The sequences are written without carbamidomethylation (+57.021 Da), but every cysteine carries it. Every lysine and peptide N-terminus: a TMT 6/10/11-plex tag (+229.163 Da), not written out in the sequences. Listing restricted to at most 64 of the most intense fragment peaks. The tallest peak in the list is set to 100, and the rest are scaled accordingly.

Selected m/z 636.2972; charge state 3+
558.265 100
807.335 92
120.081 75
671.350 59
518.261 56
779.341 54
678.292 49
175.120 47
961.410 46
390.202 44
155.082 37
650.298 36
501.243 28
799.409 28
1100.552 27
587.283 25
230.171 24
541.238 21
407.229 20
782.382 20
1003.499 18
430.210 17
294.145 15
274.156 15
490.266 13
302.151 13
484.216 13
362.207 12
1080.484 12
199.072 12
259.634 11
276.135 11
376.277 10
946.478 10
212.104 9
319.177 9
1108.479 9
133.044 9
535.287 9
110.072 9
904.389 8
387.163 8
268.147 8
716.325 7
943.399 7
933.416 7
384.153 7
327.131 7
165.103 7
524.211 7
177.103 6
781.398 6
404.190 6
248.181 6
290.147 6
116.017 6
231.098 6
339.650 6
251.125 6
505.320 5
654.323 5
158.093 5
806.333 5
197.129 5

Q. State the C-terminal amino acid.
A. The residue is arginine (R).

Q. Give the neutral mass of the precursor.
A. 1905.870 Da, obtained as 3 × (m/z − 1.00728).

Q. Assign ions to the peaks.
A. 120.081 = imm. F | 133.044 = imm. C(cam) | 155.082 = PG internal | 158.093 = y1-17 | 175.120 = y1 | 212.104 = PN internal | 230.171 = intact tag | 251.125 = y4(2+) | 276.135 = FQ internal | 290.147 = y2 | 302.151 = PGF internal | 327.131 = PNN[Deamidated] internal | 362.207 = a1 | 384.153 = GPNN[Deamidated] internal | 387.163 = y3-17 | 390.202 = b1 | 404.190 = y3 | 430.210 = PGFQ internal | 484.216 = y4-17 | 490.266 = a2 | 501.243 = y4 | 518.261 = b2 | 541.238 = y5-17 | 558.265 = y5 | 650.298 = a3 | 654.323 = y6-17 | 671.350 = y6 | 678.292 = b3 | 779.341 = a4 | 782.382 = y7-17 | 799.409 = y7 | 807.335 = b4 | 904.389 = b5 | 933.416 = a6 | 943.399 = b6-18 | 946.478 = y8 | 961.410 = b6 | 1003.499 = y9 | 1080.484 = a7 | 1100.552 = y10 | 1108.479 = b7

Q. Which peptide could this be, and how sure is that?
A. CQCEPGFQLGPNN[Deamidated]R (high)

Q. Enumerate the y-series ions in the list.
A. y1, y2, y3, y4, y5, y6, y7, y8, y9 and y10.